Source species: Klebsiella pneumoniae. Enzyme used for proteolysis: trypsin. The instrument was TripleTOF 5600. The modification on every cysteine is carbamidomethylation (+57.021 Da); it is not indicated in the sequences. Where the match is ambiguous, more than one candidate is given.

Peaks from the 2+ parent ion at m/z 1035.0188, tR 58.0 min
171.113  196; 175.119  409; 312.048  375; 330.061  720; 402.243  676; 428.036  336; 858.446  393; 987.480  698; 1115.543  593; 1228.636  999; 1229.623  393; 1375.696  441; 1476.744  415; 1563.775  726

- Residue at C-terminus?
  Arginine, symbol R.

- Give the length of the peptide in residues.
  17 residues long.

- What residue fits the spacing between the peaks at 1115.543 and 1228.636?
  Gap 113.093: leucine or isoleucine (L/I), residue mass 113.084.

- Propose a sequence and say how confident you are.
  KVDYSTFLQEVNQDQVR 99%

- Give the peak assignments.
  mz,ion
175.119,y1
402.243,y3
858.446,y7
987.480,y8
1115.543,y9
1228.636,y10
1375.696,y11
1476.744,y12
1563.775,y13

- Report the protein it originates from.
  ATP-dependent zinc metalloprotease FtsH (hflB, A0A377XIQ7), residues 34 to 50 (other genes whose proteins hold it: 5).